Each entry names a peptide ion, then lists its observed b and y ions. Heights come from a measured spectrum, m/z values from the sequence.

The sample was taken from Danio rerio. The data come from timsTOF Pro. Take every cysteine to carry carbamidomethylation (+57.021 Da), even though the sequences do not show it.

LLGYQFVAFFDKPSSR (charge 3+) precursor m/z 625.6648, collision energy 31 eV
227.175 / 15 b2
262.151 / 7 y2
284.197 / 33 b3
287.669 / 13 y5^2
345.182 / 14 y6^2
418.717 / 30 y7^2
446.236 / 100 y4
447.260 / 15 b4
492.251 / 17 y8^2
527.769 / 15 y9^2
574.331 / 41 y5
575.319 / 15 b5
577.304 / 4 y10^2
650.838 / 84 y11^2
689.358 / 25 y6
714.867 / 16 y12^2
715.379 / 42 b12^2
722.387 / 19 b6
796.399 / 23 y13^2
821.456 / 8 b7
824.910 / 17 y14^2
836.426 / 28 y7
881.452 / 19 y15^2
983.495 / 6 y8
1054.532 / 16 y9
1153.600 / 16 y10
1300.668 / 4 y11
1301.656 / 3 b11
1428.727 / 14 y12

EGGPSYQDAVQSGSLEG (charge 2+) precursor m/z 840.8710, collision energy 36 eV
244.093 / 19 b3
318.166 / 66 y3
405.198 / 29 y4
428.178 / 67 b5
462.219 / 54 y5
549.251 / 100 y6
591.241 / 70 b6
677.310 / 31 y7
719.299 / 26 b7
776.378 / 20 y8
834.326 / 63 b8
905.364 / 13 b9
962.443 / 43 y10
1004.432 / 49 b10
1090.501 / 59 y11
1132.491 / 37 b11

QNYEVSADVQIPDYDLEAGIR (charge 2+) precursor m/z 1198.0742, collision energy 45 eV
243.109 / 51 b2
345.224 / 55 y3
406.172 / 45 b3
416.262 / 56 y4
535.215 / 12 b4
545.304 / 11 y5
634.283 / 45 b5
658.388 / 23 y6
721.315 / 87 b6
773.415 / 9 y7
792.352 / 12 b7
907.379 / 56 b8
1006.448 / 41 b9
1134.506 / 24 b10
1148.558 / 100 y10
1247.590 / 21 b11
1261.642 / 32 y11
1459.670 / 27 b13
1603.796 / 23 y14

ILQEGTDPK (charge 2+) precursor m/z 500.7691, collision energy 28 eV
227.175 / 31 b2
244.166 / 39 y2
355.234 / 23 b3
359.193 / 15 y3
460.240 / 10 y4
484.277 / 20 b4
517.262 / 92 y5
642.346 / 5 b6
646.304 / 100 y6
757.373 / 4 b7
774.363 / 77 y7
887.447 / 19 y8

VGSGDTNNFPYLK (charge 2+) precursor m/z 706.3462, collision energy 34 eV
244.129 / 29 b3
260.197 / 54 y2
416.178 / 62 b5
423.260 / 15 y3
517.225 / 43 b6
520.313 / 100 y4
631.268 / 11 b7
667.381 / 98 y5
745.311 / 25 b8
781.424 / 63 y6
892.380 / 10 b9
895.467 / 30 y7
996.515 / 59 y8
1111.542 / 10 y9
1152.496 / 45 b11
1168.563 / 13 y10
1255.595 / 25 y11
1312.617 / 28 y12

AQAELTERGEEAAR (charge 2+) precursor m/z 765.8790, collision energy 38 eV
246.156 / 30 y2
271.140 / 100 b3
317.193 / 41 y3
400.183 / 27 b4
446.236 / 48 y4
575.278 / 13 y5
614.314 / 15 b6
632.300 / 29 y6
743.357 / 45 b7
899.458 / 13 b8
1214.565 / 30 b11

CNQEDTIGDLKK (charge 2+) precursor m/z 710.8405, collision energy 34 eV
275.081 / 69 b2
275.208 / 60 y2
388.292 / 67 y3
403.139 / 100 b3
503.319 / 44 y4
532.182 / 32 b4
560.340 / 66 y5
647.209 / 55 b5
673.424 / 45 y6
748.257 / 21 b6
774.472 / 55 y7
861.341 / 10 b7
889.499 / 60 y8
918.362 / 22 b8
1018.542 / 55 y9
1146.600 / 46 y10

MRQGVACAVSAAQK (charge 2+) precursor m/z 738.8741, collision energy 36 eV
275.171 / 33 y2
288.149 / 19 b2
346.208 / 45 y3
417.246 / 50 y4
473.229 / 18 b4
504.278 / 100 y5
572.297 / 36 b5
603.346 / 34 y6
643.334 / 16 b6
674.383 / 10 y7
803.365 / 50 b7
874.402 / 69 b8
973.471 / 33 b9
1060.503 / 10 b10
1202.577 / 43 b12